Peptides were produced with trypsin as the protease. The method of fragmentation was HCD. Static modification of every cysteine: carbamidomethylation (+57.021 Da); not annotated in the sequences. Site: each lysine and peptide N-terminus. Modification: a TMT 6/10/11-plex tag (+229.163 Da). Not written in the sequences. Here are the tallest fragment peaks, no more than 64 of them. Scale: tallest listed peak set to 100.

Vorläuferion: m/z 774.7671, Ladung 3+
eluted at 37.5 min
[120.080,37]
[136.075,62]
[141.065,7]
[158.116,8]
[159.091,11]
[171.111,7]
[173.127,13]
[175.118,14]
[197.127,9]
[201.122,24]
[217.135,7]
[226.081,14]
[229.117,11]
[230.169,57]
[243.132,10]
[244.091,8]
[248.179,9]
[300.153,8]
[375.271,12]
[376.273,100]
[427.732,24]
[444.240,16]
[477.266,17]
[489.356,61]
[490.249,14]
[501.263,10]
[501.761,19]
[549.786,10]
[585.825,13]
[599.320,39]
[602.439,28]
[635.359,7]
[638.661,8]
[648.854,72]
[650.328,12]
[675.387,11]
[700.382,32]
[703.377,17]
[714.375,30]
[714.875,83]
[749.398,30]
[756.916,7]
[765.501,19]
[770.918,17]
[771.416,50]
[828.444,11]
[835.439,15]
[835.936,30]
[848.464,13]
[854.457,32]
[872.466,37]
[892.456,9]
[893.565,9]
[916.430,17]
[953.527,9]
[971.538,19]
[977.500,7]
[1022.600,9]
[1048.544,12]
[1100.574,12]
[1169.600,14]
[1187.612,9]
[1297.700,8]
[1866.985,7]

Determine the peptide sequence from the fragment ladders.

For precursor m/z 774.7671 and charge 3+: neutral mass 2321.279 Da.

y series (read from the C-terminus; start 19.018, water plus a proton):
y1 376.273: +357.255 = K(+229.16)
y2 489.356: +113.083 = L/I
y3 602.439: +113.083 = L/I
y4 765.501: +163.062 = Y
y5 893.565: +128.064 = Q
y6 1022.600: +129.035 = E
MH+ - last y ion: 1299.69 = residues not identified by this step

The b ions, taken from the N-terminus, build up from a proton (1.007):
b2 490.249: +489.242 = tentatively E + M, after taking off the terminal +229.16, order unknown
b4 700.382: +210.133 = tentatively L/I + P, order unknown
b5 771.416: +71.034 = A
b6 872.466: +101.050 = T
b7 971.538: +99.072 = V
b8 1100.574: +129.036 = E
b9 1187.612: +87.038 = S

From b 1187.612, y 1022.600 and the neutral mass: 113.08 = L/I

These steps get as far as [gap 489.242][gap 210.133]ATVESLEQYLLK, leaving the gaps open. Leu and Ile weigh the same, so both are written L.

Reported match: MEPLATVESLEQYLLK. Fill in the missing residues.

489.242: (tmt)-ME, 489.246 by calculation
210.133: PL, 210.137 by calculation
Calculated mass 2321.296 Da; observed 2321.279 Da.

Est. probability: 99%
Marked peaks: 376.27 y1; 136.08 imm Y; 489.36 y2; 230.17 tag ion; 771.42 b5; 872.47 b6; 854.46 b6-H2O; 700.38 b4; 602.44 y3; 971.54 b7; 765.50 y4; 490.25 b2; 1169.60 b9-H2O; 1100.57 b8; 1187.61 b9; 893.57 y5; 953.53 b7-H2O; 1022.60 y6